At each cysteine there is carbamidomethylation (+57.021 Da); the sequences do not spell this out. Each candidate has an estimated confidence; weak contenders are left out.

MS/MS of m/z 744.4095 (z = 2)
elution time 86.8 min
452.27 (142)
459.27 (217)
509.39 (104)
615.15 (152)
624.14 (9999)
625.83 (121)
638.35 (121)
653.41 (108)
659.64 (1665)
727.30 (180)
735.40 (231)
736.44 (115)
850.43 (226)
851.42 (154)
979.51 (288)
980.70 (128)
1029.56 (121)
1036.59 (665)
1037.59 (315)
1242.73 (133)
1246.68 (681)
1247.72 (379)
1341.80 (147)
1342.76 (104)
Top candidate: GLAPLGEDYLNVVK [0.99]
Modifications: none
Calculated mass: 1486.8031 Da
Mass error: +0.9 ppm
Backbone bonds with an ion: 8 of 13
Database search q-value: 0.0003
Protein: Oligopeptidase F (HNR31_001708, A0A7V9Z6F6)
Precursor neutral mass: 1486.804 Da
Residues whose order the peaks leave open: G1-L2, P4-L5, D8-L10, N11-V12
Labelled peaks:
452.27 (142) = b5
459.27 (217) = y4
509.39 (104) = ?
615.15 (152) = ?
624.14 (9999) = y11 2+
625.83 (121) = ?
638.35 (121) = b7
653.41 (108) = ?
659.64 (1665) = y12 2+
727.30 (180) = ?
735.40 (231) = ?
736.44 (115) = ?
850.43 (226) = y7
851.42 (154) = y7 iso1
979.51 (288) = y8
980.70 (128) = y8 iso1
1029.56 (121) = b10
1036.59 (665) = y9
1037.59 (315) = y9 iso1
1242.73 (133) = b12
1246.68 (681) = y11
1247.72 (379) = y11 iso1
1341.80 (147) = b13
1342.76 (104) = b13 iso1

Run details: The analysed material came from Thermaerobacillus caldiproteolyticus. Secreted proteases of a thermophilic deep-sea hydrothermal vent bacterium were surveyed to understand its role in organic nitrogen degradation. The strain was grown in casein medium and the culture supernatant proteome was analysed in a single run. Experimental condition: strain: 1A02591; material: culture supernatant (secretome); medium: casein medium (0.3% casein, 0.2% yeast extract, artificial seawater, pH 7.5); time: 12 h growth at 55°C; extract: TCA/acetone precipitated proteins, trypsin digest; genome: JAEILW000000000. Digest: trypsin. Mass spectrometer: LTQ Orbitrap Elite. Fragmentation method: CID. The fragment scans are low resolution (about ±0.5 m/z).